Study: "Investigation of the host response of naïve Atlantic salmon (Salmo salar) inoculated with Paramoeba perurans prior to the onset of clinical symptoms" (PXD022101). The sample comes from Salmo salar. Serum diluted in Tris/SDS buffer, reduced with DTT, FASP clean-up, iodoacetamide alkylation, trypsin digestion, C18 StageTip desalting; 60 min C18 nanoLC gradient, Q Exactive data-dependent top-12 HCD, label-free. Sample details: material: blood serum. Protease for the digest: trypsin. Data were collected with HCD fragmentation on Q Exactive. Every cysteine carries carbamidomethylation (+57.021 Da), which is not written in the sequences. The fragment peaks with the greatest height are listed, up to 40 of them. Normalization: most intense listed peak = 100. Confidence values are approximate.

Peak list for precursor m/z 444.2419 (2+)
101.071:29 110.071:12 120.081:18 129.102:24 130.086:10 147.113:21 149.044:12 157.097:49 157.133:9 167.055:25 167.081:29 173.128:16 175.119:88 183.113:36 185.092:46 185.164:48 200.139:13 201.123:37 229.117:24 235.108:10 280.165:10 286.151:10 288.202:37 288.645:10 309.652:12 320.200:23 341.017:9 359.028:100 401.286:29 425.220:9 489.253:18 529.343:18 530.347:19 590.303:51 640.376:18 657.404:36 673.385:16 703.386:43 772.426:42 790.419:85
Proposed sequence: PSITWQR
Confidence: 99%
Precursor error: +3.5 ppm | Share of listed intensity explained: 40% | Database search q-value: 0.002
What each peak is:
m/z 175.119: y1 +R
m/z 489.253: y3 +WQ
m/z 590.303: y4 +T
m/z 703.386: y5 +I
m/z 790.419: y6 +S
m/z 185.092: b2 +PS
m/z 286.151: y2-NH3
m/z 167.081: b2-H2O
m/z 280.165: b3-H2O
m/z 157.097: a2
m/z 101.071: immonium Q